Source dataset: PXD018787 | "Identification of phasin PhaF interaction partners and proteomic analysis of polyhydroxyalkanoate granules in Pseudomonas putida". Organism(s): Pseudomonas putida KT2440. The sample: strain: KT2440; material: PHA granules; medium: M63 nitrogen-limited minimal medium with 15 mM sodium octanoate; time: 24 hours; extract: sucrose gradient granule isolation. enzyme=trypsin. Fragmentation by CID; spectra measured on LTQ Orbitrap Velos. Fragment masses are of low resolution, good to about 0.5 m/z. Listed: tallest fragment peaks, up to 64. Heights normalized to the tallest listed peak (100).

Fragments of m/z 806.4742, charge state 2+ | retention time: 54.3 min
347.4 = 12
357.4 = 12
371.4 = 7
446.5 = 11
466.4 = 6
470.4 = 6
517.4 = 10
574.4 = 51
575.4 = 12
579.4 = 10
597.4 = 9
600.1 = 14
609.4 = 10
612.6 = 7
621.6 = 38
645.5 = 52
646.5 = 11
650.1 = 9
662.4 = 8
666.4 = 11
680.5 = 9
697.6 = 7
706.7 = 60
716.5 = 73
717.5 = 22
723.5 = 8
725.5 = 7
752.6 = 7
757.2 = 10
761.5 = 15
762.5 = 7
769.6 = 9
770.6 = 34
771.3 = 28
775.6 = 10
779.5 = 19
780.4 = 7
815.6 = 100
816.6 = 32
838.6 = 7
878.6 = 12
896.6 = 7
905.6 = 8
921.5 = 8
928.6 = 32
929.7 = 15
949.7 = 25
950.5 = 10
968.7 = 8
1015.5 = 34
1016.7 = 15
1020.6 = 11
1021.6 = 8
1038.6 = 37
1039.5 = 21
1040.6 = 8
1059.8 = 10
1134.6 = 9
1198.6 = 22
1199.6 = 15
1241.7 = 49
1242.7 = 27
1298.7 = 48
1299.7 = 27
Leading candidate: VTIGPESIVAAGAVVTK (0.90)
Mods: none
Chemical formula: C72H126N18O23
Monoisotopic mass: 1610.9243 Da
Precursor error: +5.9 ppm
Share of listed intensity explained: 72%
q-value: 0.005
From protein: Transferase (PP_3134, Q88I67)
Protein's organism: Pseudomonas putida
Neutral mass: 1610.934 Da
Residues the ladder does not order: P5-E6, V14-K17
Ions assigned:
371.4 → b4
446.5 → y4
517.4 → y5
574.4 → y6
575.4 → y6 M+1
579.4 → b6-18
597.4 → b6
621.6 → y13^2+
645.5 → y7
646.5 → y7 M+1
650.1 → y14^2+
666.4 → b7-18
697.6 → y15-18^2+
706.7 → y15^2+
716.5 → y8
717.5 → y8 M+1
757.2 → y16^2+
779.5 → b8-18
780.4 → b8-18 M+1
815.6 → y9
816.6 → y9 M+1
878.6 → b9-18
896.6 → b9
928.6 → y10
929.7 → y10 M+1
1015.5 → y11
1016.7 → y11 M+1
1020.6 → b11-18
1038.6 → b11
1039.5 → b11 M+1
1241.7 → y13
1242.7 → y13 M+1
1298.7 → y14
1299.7 → y14 M+1